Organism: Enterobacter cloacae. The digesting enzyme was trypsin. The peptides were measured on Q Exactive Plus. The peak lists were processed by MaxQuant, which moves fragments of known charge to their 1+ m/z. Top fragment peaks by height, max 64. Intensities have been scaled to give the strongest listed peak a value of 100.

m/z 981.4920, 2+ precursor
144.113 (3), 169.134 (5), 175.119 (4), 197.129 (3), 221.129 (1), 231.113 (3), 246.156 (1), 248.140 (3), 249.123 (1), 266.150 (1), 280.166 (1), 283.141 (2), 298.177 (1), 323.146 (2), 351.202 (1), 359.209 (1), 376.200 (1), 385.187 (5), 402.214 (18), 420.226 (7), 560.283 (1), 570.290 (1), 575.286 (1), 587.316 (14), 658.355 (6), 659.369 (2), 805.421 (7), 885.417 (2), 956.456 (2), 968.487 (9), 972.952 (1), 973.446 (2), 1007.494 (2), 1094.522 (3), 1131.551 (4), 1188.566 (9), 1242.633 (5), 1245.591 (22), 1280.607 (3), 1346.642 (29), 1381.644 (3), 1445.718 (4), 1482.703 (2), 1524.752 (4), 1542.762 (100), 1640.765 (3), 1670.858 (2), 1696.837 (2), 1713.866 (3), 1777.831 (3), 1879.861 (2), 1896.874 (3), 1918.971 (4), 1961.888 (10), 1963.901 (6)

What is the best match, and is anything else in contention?
FTK(carb)PVTGGYYFAPSVER
Confidence: probable, 90%

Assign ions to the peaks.
y14 = 1542.762 | y12 = 1346.642 | y11 = 1245.591 | b3-H2O = 402.214 | y5 = 587.316 | y8 = 968.487 | y10 = 1188.566 | y7 = 805.421 | b3 = 420.226 | y6 = 658.355 | internal PV-CO = 169.134 | y13 = 1445.718 | y9 = 1131.551 | y1 = 175.119 | y14-H2O = 1524.752 | y15 = 1713.866 | b2-H2O = 231.113 | internal PV = 197.129 | y15-NH3 = 1696.837 | a2 = 221.129 | internal PVT-H2O = 280.166 | y5-NH3 = 570.290 | internal PVT = 298.177 | b2 = 249.123 | internal PVTGGY = 575.286

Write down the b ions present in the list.
b2 and b3.

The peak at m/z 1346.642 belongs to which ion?
Ion: y12. m/z: 1346.642. Corresponds to the last 12 residues (TGGYYFAPSVER), charge 1+.